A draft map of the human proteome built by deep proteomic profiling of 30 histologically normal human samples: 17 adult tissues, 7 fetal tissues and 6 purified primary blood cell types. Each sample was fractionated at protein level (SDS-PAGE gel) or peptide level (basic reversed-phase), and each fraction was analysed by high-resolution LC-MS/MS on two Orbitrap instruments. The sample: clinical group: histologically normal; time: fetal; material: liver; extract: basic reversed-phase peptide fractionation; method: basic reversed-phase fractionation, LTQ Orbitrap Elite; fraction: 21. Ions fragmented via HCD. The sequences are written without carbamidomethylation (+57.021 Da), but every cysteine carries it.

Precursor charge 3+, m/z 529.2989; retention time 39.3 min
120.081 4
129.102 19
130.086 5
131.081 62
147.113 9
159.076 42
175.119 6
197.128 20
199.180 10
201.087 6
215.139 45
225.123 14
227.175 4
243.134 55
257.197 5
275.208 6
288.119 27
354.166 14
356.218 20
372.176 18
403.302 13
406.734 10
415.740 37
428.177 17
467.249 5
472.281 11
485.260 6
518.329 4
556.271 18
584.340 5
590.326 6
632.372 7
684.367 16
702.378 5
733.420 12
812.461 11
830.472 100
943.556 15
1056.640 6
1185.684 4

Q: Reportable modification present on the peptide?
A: None to report.

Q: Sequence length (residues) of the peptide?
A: It has 14 residues.

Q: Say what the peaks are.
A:
ion	m/z
y1	147.113
y2	275.208
y3	403.302
y4	518.329
y5	632.372
y6	733.420
y7	830.472
y7^2+	415.740
y8	943.556
y8^2+	472.281
y9	1056.640
y10	1185.684
b2	159.076
b3	288.119
y1-H2O	129.102
y1-NH3	130.086
y2-H2O	257.197
y7-H2O	812.461
y7-H2O^2+	406.734
y10-H2O^2+	584.340
a2	131.081
int. LL-CO	199.180
int. AE	201.087
int. EI-CO	215.139
int. EI-H2O	225.123
int. LL	227.175
int. EI	243.134
int. EIE-H2O	354.166
int. IEL	356.218
int. EIE	372.176
int. PTND	428.177
int. EIEL	485.260
int. PTNDK	556.271
int. PTNDKK	684.367

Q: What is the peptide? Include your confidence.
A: SAEIELLPTNDKKK
Chance of being right: 0.99

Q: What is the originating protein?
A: AP-2 complex subunit mu (AP2M1, Q96CW1), residues 367 to 380.

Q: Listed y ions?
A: y1, y2, y3, y4, y5, y6, y7, y8, y9 and y10.